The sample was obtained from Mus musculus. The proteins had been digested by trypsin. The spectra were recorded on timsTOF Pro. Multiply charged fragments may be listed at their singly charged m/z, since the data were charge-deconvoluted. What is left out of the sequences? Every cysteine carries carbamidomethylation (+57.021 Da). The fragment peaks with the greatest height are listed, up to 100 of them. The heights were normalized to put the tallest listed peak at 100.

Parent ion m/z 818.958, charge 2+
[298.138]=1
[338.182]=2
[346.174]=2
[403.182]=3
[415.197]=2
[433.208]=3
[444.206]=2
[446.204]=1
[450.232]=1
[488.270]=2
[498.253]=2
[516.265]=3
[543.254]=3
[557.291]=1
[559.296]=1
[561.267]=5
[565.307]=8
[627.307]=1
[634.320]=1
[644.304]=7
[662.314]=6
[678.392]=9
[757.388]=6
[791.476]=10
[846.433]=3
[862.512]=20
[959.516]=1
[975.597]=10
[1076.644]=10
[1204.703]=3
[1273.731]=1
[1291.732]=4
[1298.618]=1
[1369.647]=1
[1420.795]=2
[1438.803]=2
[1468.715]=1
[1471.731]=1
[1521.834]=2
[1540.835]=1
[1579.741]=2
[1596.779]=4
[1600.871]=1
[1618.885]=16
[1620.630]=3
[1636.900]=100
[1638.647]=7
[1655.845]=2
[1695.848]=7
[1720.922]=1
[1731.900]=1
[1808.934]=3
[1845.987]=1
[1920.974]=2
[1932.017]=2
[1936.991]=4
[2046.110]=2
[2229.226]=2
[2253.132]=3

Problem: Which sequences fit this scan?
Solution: PTFSQTIALLNIYR
Confidence in the match: secure

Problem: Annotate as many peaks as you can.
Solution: y2 (338.182); b3 (346.174); b4-H2O (415.197); b4 (433.208); b5-H2O (543.254); b5 (561.267); y4 (565.307); a6 (634.320); b6-H2O (644.304); b6 (662.314); y5 (678.392); b7-H2O (757.388); y6 (791.476); b8 (846.433); y7 (862.512); b9 (959.516); y8 (975.597); y9 (1076.644); y10 (1204.703); y11-H2O (1273.731); y11 (1291.732); y12-H2O (1420.795); y12 (1438.803); y13-H2O (1521.834); precursor (1636.900)

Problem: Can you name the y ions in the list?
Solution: y2, y4, y5, y6, y7, y8, y9, y10, y11 and y12.